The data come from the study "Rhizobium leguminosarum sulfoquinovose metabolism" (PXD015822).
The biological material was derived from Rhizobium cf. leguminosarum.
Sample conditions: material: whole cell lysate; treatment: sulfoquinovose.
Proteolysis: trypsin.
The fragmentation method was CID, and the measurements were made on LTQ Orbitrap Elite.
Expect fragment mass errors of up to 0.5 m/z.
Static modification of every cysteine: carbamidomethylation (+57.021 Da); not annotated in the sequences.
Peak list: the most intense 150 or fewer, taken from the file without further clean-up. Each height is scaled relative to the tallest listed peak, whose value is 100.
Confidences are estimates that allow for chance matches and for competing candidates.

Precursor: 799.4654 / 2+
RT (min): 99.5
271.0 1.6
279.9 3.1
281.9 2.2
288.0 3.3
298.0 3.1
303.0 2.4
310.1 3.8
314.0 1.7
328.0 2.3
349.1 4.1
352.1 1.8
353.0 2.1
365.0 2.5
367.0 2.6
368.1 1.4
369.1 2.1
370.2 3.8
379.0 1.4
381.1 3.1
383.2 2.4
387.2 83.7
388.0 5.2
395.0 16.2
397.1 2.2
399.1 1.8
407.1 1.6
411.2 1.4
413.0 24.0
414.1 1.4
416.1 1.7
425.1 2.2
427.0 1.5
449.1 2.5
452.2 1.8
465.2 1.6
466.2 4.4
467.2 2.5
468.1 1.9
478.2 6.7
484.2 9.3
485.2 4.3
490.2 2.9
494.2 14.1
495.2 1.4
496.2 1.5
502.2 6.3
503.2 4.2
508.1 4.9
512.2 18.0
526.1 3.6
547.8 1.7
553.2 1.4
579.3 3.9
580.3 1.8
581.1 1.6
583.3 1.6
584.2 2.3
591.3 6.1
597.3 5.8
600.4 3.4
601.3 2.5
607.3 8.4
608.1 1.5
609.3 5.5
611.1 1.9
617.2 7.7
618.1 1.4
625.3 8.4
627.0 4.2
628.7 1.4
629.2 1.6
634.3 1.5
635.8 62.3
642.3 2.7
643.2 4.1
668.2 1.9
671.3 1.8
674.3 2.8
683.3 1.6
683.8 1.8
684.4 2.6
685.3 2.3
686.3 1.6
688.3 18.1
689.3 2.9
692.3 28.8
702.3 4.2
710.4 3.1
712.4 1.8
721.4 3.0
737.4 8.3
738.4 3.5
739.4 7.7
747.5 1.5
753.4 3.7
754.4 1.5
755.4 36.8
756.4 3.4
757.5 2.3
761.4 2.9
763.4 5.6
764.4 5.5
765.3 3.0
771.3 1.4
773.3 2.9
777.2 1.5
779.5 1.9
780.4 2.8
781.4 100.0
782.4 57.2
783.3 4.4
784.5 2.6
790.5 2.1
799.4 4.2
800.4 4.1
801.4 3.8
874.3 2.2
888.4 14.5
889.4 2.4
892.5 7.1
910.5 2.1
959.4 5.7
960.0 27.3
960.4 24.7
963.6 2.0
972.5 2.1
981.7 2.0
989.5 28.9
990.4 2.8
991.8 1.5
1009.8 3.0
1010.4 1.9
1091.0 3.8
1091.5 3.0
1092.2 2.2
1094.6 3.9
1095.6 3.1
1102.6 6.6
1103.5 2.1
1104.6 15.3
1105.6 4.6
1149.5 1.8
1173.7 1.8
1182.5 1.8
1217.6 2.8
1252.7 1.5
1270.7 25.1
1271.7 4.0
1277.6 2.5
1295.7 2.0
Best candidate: ITLPAITSIANSLGAR
Conf.: secure
PTMs: none; Formula: C70H124N20O22; Monoisotopic mass: 1596.9199 Da; Precursor error: -2.3 ppm; Bonds covered: 5 of 15
Explained peaks: b5-18 at 478.2 | b6-18 at 591.3 | b6 at 609.3 | y13^2+ at 635.8 | y7 at 688.3 | y7 isotope at 689.3 | b7-18 or y14^2+ at 692.3 | b7 at 710.4 | y9 at 888.4 | y9 isotope at 889.4 | b9-18 at 892.5 | b9 at 910.5 | b10-18 at 963.6 | y10 at 989.5 | y10 isotope at 990.4 | y11 at 1102.6 | y11 isotope at 1103.5 | y13 at 1270.7 | y13 isotope at 1271.7 | b13-18 at 1277.6